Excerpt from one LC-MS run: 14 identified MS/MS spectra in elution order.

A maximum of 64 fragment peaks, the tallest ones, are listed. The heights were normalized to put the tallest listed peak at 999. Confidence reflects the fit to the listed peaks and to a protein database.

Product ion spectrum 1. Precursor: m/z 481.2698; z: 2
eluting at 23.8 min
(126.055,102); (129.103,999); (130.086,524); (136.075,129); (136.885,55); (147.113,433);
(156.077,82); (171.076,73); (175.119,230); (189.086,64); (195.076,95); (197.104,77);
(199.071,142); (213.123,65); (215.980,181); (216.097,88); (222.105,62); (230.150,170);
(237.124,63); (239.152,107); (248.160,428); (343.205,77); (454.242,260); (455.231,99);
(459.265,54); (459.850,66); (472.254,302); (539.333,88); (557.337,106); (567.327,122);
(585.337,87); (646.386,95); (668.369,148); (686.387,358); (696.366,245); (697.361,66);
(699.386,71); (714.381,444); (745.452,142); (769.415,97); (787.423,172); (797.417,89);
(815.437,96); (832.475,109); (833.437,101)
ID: ESVRIETK
Estimated confidence: 0.99
Bond coverage: 7 of 7
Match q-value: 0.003
Identified fragments:
147.113 → y1+
248.160 → y2+
646.386 → y5+
745.452 → y6+
832.475 → y7+
472.254 → b4+
585.337 → b5+
714.381 → b6+
815.437 → b7+
129.103 → y1-H2O+
130.086 → y1-NH3+
230.150 → y2-H2O+
199.071 → b2-H2O+
454.242 → b4-H2O+
455.231 → b4-NH3+
567.327 → b5-H2O+
696.366 → b6-H2O+
697.361 → b6-NH3+
797.417 → b7-H2O+
189.086 → a2+
557.337 → a5+
686.387 → a6+

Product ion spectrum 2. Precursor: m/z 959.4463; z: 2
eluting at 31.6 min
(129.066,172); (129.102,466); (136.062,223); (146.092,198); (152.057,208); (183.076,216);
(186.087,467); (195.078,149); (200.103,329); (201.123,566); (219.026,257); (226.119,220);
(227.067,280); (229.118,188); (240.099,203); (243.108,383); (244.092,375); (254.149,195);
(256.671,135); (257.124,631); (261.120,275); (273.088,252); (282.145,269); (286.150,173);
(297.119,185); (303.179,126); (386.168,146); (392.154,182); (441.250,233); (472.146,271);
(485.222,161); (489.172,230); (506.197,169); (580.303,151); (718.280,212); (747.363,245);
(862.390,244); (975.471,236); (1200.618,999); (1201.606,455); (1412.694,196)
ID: YGGNNPDPKLDEESVRQ
Estimated confidence: 0.90
Bond coverage: 7 of 16
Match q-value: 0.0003
Identified fragments:
303.179 → y2+
747.363 → y6+
862.390 → y7+
975.471 → y8+
1200.618 → y10+
1412.694 → y12+
392.154 → b4+
506.197 → b5+
718.280 → b7+
129.066 → y1-H2O+
286.150 → y2-NH3+
489.172 → b5-NH3+

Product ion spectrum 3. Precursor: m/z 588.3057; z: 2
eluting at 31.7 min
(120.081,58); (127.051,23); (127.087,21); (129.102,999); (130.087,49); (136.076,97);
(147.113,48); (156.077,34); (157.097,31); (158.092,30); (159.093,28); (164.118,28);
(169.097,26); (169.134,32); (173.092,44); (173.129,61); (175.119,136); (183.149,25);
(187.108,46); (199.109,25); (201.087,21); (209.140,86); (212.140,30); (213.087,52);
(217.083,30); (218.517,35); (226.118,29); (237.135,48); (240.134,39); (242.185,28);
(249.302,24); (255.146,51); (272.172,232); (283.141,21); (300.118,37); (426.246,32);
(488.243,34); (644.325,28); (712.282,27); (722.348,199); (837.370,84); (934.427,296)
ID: LKPDSFSEPR
Estimated confidence: 0.90
Bond coverage: 6 of 9
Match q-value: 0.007
Identified fragments:
175.119 → y1+
272.172 → y2+
488.243 → y4+
722.348 → y6+
837.370 → y7+
934.427 → y8+
242.185 → b2+
158.092 → y1-NH3+
255.146 → y2-NH3+
300.118 → PDS internal
120.081 → immonium F

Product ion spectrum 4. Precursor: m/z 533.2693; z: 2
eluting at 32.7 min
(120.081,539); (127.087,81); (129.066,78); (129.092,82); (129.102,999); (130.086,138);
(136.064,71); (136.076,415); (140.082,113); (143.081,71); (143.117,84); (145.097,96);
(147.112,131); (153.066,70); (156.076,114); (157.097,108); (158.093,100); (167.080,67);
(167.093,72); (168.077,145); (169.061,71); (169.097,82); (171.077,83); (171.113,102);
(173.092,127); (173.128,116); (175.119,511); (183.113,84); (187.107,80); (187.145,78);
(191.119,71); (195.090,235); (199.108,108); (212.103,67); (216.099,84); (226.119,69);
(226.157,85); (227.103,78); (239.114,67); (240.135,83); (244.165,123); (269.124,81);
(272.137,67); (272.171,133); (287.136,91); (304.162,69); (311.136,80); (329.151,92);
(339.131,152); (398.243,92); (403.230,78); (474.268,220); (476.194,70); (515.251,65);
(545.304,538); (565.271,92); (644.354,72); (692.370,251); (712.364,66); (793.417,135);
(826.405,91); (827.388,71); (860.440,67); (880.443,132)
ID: QGSTFAAVER
Estimated confidence: 0.99
Bond coverage: 8 of 9
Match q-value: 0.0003
Identified fragments:
175.119 → y1+
304.162 → y2+
403.230 → y3+
474.268 → y4+
545.304 → y5+
692.370 → y6+
793.417 → y7+
880.443 → y8+
287.136 → y2-NH3+
168.077 → b2-H2O+
169.061 → b2-NH3+
158.093 → a2+
120.081 → immonium F

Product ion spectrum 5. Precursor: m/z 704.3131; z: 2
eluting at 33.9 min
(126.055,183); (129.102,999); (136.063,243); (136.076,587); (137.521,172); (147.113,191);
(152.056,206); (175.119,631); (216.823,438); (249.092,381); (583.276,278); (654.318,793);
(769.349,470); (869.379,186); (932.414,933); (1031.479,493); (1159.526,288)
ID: M[Oxidation]TQVYDASYTGR
Estimated confidence: 0.99
Bond coverage: 7 of 11
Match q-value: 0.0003
Identified fragments:
175.119 → y1+
583.276 → y5+
654.318 → y6+
769.349 → y7+
932.414 → y8+
1031.479 → y9+
1159.526 → y10+
249.092 → b2+
136.076 → immonium Y

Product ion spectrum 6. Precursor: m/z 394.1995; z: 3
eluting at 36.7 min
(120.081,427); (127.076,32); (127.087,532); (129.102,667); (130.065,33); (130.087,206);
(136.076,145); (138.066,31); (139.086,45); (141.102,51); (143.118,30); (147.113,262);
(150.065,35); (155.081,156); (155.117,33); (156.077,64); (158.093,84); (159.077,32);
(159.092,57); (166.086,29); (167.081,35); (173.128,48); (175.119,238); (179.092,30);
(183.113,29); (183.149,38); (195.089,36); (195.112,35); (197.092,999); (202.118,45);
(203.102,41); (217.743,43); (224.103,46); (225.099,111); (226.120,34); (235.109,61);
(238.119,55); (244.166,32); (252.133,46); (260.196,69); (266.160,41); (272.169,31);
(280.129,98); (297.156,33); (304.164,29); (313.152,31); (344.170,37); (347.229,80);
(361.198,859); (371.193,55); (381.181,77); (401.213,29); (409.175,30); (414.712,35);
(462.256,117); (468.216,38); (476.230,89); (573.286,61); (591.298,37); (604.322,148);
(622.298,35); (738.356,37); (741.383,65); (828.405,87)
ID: NAKEFEDSIK
Estimated confidence: 0.99
Bond coverage: 5 of 9
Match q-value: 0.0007
Identified fragments:
147.113 → y1+
260.196 → y2+
347.229 → y3+
462.256 → y4+
591.298 → y5+
129.102 → y1-H2O+
130.087 → y1-NH3+
573.286 → y5-H2O+
297.156 → b3-NH3+
409.175 → b7-NH3++
158.093 → a2+
120.081 → immonium F

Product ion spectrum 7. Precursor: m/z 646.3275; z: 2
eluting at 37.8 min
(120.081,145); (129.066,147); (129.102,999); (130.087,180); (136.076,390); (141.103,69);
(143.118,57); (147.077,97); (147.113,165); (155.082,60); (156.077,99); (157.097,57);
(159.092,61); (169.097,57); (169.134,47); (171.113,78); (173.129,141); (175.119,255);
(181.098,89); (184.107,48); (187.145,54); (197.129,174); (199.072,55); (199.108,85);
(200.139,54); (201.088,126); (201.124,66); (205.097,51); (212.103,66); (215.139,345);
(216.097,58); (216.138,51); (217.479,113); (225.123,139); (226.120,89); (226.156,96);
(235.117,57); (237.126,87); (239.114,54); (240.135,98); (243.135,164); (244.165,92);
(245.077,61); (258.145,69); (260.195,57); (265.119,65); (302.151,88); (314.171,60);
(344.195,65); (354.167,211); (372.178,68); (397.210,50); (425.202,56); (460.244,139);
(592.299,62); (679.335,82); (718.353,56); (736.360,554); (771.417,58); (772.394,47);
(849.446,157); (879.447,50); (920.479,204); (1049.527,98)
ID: EIEALGSSSGSVR
Estimated confidence: 0.99
Bond coverage: 7 of 12
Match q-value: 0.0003
Identified fragments:
175.119 → y1+
592.299 → y6+
679.335 → y7+
736.360 → y8+
849.446 → y9+
920.479 → y10+
1049.527 → y11+
243.135 → b2+
372.178 → b3+
344.195 → y3-NH3+
718.353 → y8-H2O+
225.123 → b2-H2O+
354.167 → b3-H2O+
425.202 → b4-H2O+
215.139 → a2+
240.135 → LGS-H2O internal
258.145 → LGS internal
314.171 → IEA internal

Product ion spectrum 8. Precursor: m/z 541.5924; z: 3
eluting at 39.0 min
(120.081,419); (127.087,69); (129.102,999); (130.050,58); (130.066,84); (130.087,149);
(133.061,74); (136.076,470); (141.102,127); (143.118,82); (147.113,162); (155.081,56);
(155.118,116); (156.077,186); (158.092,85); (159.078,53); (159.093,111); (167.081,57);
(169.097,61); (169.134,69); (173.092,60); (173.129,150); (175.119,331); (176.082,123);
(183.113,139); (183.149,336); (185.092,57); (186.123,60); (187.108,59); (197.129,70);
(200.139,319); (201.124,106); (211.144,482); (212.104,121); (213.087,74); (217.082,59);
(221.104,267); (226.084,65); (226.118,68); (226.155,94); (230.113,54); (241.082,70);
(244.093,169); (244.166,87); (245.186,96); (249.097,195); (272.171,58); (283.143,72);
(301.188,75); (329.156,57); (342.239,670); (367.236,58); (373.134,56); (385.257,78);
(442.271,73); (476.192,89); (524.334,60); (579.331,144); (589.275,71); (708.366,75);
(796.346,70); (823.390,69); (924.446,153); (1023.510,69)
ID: NIDQEVTDEEFRK
Estimated confidence: 0.99
Bond coverage: 6 of 12
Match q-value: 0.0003
Identified fragments:
147.113 → y1+
579.331 → y4+
708.366 → y5+
823.390 → y6+
924.446 → y7+
1023.510 → y8+
129.102 → y1-H2O+
130.087 → y1-NH3+
200.139 → a2+
120.081 → immonium F

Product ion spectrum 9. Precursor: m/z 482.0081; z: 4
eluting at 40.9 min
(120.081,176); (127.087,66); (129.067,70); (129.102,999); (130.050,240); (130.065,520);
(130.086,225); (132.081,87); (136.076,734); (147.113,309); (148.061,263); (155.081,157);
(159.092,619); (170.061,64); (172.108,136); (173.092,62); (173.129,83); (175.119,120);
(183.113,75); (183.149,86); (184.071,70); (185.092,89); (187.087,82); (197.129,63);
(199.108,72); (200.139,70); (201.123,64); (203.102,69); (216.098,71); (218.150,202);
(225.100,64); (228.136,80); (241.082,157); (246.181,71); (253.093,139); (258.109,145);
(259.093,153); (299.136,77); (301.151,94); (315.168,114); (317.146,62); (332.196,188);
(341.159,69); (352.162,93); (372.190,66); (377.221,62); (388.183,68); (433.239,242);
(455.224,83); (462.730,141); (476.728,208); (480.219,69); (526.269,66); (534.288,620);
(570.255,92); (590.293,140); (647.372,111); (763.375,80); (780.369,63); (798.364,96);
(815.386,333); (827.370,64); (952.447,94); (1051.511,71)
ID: KGDATNLDHVQVLTTNAK
Estimated confidence: 0.99
Bond coverage: 12 of 17
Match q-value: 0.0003
Identified fragments:
147.113 → y1+
218.150 → y2+
332.196 → y3+
433.239 → y4+
534.288 → y5+
647.372 → y6+
301.151 → b3+
372.190 → b4+
815.386 → b8+
952.447 → b9+
476.728 → b9++
1051.511 → b10+
526.269 → b10++
590.293 → b11++
129.102 → y1-H2O+
130.086 → y1-NH3+
200.139 → y2-H2O+
201.123 → y2-NH3+
315.168 → y3-NH3+
455.224 → b5-H2O+
570.255 → b6-NH3+
798.364 → b8-NH3+
299.136 → TTN-H2O internal
317.146 → TTN internal
352.162 → DHV internal
388.183 → TTNA internal
480.219 → NLDH internal

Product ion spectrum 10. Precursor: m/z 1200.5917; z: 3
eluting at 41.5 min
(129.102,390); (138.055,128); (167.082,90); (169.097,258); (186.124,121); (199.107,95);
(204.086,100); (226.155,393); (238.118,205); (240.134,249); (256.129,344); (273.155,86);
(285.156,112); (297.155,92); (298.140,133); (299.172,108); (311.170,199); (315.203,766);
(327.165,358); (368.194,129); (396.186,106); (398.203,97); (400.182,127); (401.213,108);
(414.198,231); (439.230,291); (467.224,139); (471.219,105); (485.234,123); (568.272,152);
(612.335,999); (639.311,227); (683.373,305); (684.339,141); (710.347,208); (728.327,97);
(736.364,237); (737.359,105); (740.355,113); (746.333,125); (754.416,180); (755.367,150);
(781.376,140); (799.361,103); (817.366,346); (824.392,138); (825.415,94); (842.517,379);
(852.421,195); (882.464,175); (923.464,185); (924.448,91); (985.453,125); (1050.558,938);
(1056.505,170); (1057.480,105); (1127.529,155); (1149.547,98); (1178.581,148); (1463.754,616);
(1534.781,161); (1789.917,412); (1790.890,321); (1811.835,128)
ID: SGKQTEDAPAAAGAEAANVAPSAAPTSQPAGAAAPAEPKA
Estimated confidence: 0.90
Bond coverage: 17 of 39
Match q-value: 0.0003
Identified fragments:
315.203 → y3+
612.335 → y6+
683.373 → y7+
754.416 → y8+
882.464 → y10+
1050.558 → y12+
1463.754 → y16+
1534.781 → y17+
1789.917 → y20+
273.155 → b3+
401.213 → b4+
746.333 → b7+
817.366 → b8+
985.453 → b10+
1056.505 → b11+
1127.529 → b12+
728.327 → b16++
256.129 → b3-NH3+
485.234 → b5-NH3+
799.361 → b8-H2O+
400.182 → b8-H2O++
169.097 → AP internal
186.124 → GK internal
199.107 → PT internal
226.155 → PK internal
240.134 → APA internal
285.156 → ANV internal
297.155 → QPA internal
298.140 → PAE internal
311.170 → APAA internal
327.165 → APSA internal
368.194 → PAAAG internal
414.198 → PTSQ internal
439.230 → PAAAGA internal

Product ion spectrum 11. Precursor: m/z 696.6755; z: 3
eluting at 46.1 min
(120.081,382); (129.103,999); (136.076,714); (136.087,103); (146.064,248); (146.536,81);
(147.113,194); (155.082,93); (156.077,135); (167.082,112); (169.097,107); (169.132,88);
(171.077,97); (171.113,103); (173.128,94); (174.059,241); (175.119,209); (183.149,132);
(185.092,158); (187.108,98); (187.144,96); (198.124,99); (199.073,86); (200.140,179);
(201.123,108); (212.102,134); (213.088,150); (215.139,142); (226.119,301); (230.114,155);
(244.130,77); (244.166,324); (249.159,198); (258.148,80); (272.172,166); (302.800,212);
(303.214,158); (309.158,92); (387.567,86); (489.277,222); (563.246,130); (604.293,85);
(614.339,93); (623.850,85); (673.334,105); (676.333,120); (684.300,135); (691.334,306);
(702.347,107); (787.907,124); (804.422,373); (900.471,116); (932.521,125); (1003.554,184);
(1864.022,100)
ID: [Acetyl]-MDPQTQNDIAKLSDADRK
Estimated confidence: 0.99
Bond coverage: 10 of 17
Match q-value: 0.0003
Identified fragments:
147.113 → y1+
303.214 → y2+
489.277 → y4+
691.334 → y6+
804.422 → y7+
932.521 → y8+
1003.554 → y9+
787.907 → y14++
900.471 → y16++
174.059 → b1+
129.103 → y1-H2O+
673.334 → y6-H2O+
146.064 → a1+
684.300 → PQTQND internal

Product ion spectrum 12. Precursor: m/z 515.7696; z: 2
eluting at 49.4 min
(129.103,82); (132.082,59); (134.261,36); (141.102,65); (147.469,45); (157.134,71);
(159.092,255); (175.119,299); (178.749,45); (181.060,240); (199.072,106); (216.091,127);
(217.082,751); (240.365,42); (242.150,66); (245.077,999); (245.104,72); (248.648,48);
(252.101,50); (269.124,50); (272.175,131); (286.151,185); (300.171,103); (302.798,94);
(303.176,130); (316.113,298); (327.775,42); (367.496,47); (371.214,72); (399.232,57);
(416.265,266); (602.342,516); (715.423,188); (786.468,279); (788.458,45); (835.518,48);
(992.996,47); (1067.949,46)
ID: DEALWIQR
Estimated confidence: 0.99
Bond coverage: 6 of 7
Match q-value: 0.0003
Identified fragments:
175.119 → y1+
303.176 → y2+
416.265 → y3+
602.342 → y4+
715.423 → y5+
786.468 → y6+
245.077 → b2+
316.113 → b3+
286.151 → y2-NH3+
399.232 → y3-NH3+
217.082 → a2+
242.150 → IQ internal
272.175 → LW-CO internal
300.171 → LW internal
159.092 → immonium W

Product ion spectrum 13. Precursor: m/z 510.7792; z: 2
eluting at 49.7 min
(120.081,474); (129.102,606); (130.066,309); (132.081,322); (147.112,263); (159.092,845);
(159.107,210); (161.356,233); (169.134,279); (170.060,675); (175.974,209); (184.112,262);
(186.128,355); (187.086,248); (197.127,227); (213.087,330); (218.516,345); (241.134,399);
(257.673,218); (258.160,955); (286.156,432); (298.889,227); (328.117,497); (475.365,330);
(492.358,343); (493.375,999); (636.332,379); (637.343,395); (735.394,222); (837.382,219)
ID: WVVPSGTFK
Estimated confidence: 0.90
Bond coverage: 3 of 8
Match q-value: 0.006
Identified fragments:
147.112 → y1+
636.332 → y6+
735.394 → y7+
286.156 → b2+
129.102 → y1-H2O+
258.160 → a2+
120.081 → immonium F
159.092 → immonium W

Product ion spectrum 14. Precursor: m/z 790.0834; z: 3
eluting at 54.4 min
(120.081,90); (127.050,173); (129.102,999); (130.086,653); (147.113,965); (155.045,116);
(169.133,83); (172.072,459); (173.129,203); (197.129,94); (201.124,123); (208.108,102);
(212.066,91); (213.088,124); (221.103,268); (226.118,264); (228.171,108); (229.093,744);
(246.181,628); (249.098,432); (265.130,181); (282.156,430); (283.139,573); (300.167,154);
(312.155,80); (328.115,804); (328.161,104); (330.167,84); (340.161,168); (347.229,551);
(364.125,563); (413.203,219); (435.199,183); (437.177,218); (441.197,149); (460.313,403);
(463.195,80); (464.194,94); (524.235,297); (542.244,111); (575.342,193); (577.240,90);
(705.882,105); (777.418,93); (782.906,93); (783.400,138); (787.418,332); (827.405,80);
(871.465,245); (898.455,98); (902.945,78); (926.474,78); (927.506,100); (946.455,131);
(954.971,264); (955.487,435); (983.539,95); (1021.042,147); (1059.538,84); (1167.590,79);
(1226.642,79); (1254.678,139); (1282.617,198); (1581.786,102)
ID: VEGTTLDVIWKELGWFM[Oxidation]TVK
Estimated confidence: 0.85
Competing matches: something unlisted (0.15)
Bond coverage: 6 of 19
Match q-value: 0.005
Identified fragments:
147.113 → y1+
246.181 → y2+
347.229 → y3+
827.405 → y6+
1254.678 → y10+
777.418 → y12++
129.102 → y1-H2O+
130.086 → y1-NH3+
228.171 → y2-H2O+
201.124 → a2+
312.155 → TLD-H2O internal
330.167 → TLD internal
120.081 → immonium F

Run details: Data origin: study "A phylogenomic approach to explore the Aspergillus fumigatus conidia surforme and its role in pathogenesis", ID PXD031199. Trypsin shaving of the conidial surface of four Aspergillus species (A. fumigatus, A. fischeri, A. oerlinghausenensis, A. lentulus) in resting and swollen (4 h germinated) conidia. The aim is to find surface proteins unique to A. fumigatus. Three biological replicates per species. Protease: trypsin. Mass spectrometer: Q Exactive HF.